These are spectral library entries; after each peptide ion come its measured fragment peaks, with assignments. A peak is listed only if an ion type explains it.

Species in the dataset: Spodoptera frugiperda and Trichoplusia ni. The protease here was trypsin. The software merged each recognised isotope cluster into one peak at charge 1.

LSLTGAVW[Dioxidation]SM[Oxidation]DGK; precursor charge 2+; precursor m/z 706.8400
129.102 45 y1-H2O
130.086 26 y1-NH3
147.113 41 y1
173.129 41 a2
183.113 27 b2-H2O
201.123 100 b2
204.135 16 y2
212.103 12 internal TGA-H2O
228.135 11 internal GAV
230.111 13 internal TGA
296.196 24 b3-H2O
489.229 15 y5-CH4SO
553.228 16 y5
754.274 11 y6-NH3
771.297 22 y6
806.366 19 y7-CH4SO
870.362 18 y7
877.407 12 y8-CH4SO
934.426 41 y9-CH4SO
998.423 33 y9
1035.473 30 y10-CH4SO
1099.471 22 y10
Match confidence: probable

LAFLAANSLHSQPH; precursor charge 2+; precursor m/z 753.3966
110.072 30 immonium H
120.081 100 immonium F
156.077 27 y1
157.134 19 a2
185.129 48 b2
186.087 6 internal AN
216.098 5 internal SQ
219.113 10 internal AF
225.099 5 internal HS
233.165 21 internal FL-CO
235.119 23 y2-H2O
253.130 48 y2
256.166 8 internal LAA
261.160 18 internal FL
315.166 5 internal NSL
332.197 79 b3
353.155 10 internal HSQ
364.158 8 y3-NH3
403.233 29 internal AFLA
417.287 5 a4
445.281 8 b4
468.220 14 y4
605.279 21 y5
718.367 6 y6
805.398 9 y7
919.441 13 y8
990.476 28 y9
1044.490 6 y10-NH3
1061.514 39 y10
1174.600 16 y11
Match confidence: confident

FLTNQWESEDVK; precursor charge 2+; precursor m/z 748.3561
120.081 100 immonium F
129.102 21 y1-H2O
130.086 15 y1-NH3
147.113 30 y1
159.091 6 immonium W
198.087 6 internal TN-H2O
215.139 11 internal LT
216.098 14 internal TN
233.165 83 a2
243.110 15 internal NQ
246.181 33 y2
261.160 36 b2
332.108 11 internal SED
344.159 14 internal TNQ
361.207 18 y3
457.242 8 internal LTNQ
490.250 7 y4
577.283 30 y5
688.313 5 y6-H2O
706.324 24 y6
892.405 34 y7
1003.440 13 y8-NH3
1134.506 12 y9
1235.553 18 y10
Match confidence: confident

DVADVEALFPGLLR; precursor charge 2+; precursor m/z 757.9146
120.081 21 immonium F
155.081 3 internal PG
175.119 27 y1
187.071 6 internal AD
187.107 100 a2
201.123 5 internal VE-CO
215.102 82 b2
229.118 10 internal VE
268.165 7 internal PGL
286.140 31 b3
288.203 6 y2
300.155 8 internal VEA
314.171 5 internal EAL
344.145 8 internal DVE
381.248 5 internal PGLL
383.153 4 b4-H2O
401.166 39 b4
415.182 11 internal ADVE
458.308 4 y4
500.234 4 b5
538.336 18 y5-NH3
555.361 65 y5
629.273 4 b6
685.402 8 y6-NH3
700.320 3 b7
702.428 63 y6
815.513 49 y7
886.549 63 y8
997.579 7 y9-H2O
1015.592 88 y9
1114.655 21 y10
1229.684 22 y11
1300.729 14 y12
Match confidence: confident

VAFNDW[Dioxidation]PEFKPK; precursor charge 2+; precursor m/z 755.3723
120.081 100 immonium F
129.102 30 y1-H2O
130.086 4 y1-NH3
143.118 29 a2
147.113 10 y1
171.113 32 b2
191.118 13 internal AF-CO
199.107 4 internal PE-CO
219.113 6 internal AF
226.155 13 y2-H2O
227.102 21 internal PE
230.077 7 internal ND
234.123 3 internal FN-CO
244.166 50 y2
262.118 15 internal FN
276.171 23 internal FK
316.129 3 internal W[Dioxidation]P
318.181 3 b3
334.103 5 internal DW[Dioxidation]
372.260 14 y3
374.170 20 internal PEF
377.146 12 internal FND
445.169 4 internal W[Dioxidation]PE
502.267 20 internal PEFK
519.329 9 y4
560.198 4 internal DW[Dioxidation]PE
595.213 4 internal FNDW[Dioxidation]
745.424 34 y6
946.468 10 y7-NH3
963.494 8 y7
1078.519 11 y8
1175.540 5 y9-NH3
1192.563 17 y9
1339.632 9 y10
1509.730 3 parent
Match confidence: probable